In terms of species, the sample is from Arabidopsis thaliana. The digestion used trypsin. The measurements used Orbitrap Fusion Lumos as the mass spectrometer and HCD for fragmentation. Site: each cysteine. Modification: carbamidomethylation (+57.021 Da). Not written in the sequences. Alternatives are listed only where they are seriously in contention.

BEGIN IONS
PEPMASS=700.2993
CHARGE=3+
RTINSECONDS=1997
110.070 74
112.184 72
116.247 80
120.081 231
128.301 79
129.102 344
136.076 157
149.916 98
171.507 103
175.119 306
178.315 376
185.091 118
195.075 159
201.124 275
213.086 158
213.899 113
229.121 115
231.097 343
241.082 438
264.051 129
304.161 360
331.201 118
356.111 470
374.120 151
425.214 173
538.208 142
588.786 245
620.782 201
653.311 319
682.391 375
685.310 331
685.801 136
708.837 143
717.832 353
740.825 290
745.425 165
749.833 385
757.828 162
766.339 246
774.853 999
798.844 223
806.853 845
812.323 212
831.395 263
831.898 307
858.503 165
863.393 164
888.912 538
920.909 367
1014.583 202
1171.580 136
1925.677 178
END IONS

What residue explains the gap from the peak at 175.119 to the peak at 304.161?
They sit 129.042 apart, and that matches glutamate (E) (residue mass 129.043).

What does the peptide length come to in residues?
16 residues.

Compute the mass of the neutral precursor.
Taking the proton mass 1.00728 off the m/z and then multiplying by 3 gives 2097.876 Da.

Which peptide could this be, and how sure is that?
EEDLNEEEFDRIM[+15.9949]EER
Estimated confidence: almost certain, 99%

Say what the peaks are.
- 774.853: y12-CH4SO++
- 806.853: y12++
- 888.912: y14-CH4SO++
- 356.111: b3-H2O
- 241.082: b2-H2O
- 749.833: y11++
- 920.909: y14++
- 304.161: y2
- 717.832: y11-CH4SO++
- 231.097: a2
- 685.310: y10++
- 653.311: y10-CH4SO++
- 831.898: y13-CH4SO++ isotope
- 175.119: y1
- 740.825: y11-H2O++
- 831.395: y13-CH4SO++
- 588.786: y9-CH4SO++
- 120.081: F immonium
- 620.782: y9++
- 425.214: y6++
- 863.393: y13++
- 374.120: b3

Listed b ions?
b3.